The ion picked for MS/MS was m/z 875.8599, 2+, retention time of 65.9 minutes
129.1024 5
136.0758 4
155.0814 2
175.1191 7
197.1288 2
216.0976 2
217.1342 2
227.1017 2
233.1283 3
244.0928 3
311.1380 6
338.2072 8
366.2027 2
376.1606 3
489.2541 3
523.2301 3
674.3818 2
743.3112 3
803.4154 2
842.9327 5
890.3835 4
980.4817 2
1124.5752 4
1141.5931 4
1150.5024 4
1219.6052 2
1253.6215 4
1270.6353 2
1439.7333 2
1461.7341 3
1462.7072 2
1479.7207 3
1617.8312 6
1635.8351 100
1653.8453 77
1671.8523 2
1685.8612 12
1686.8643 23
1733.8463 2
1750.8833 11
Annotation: 376.1606 -> y3, 523.2301 -> y4, 743.3112 -> y6, 890.3835 -> y7, 1150.5024 -> y9, 244.0928 -> b2, 216.0976 -> a2, 136.0758 -> Imm-Y
Best match: NEEGGNPYFGYFGYH
P(correct): 90%
Modifications: none; Monoisotopic mass: 1749.7059 Da; Share of listed intensity explained: 8%; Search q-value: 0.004

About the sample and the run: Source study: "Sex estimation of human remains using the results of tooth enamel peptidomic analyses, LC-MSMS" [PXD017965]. Taxonomy: Homo sapiens. Recorded for this sample: material: tooth enamel (archaeological remains). Proteolytic digestion was not part of the sample preparation. Data acquired on Q Exactive.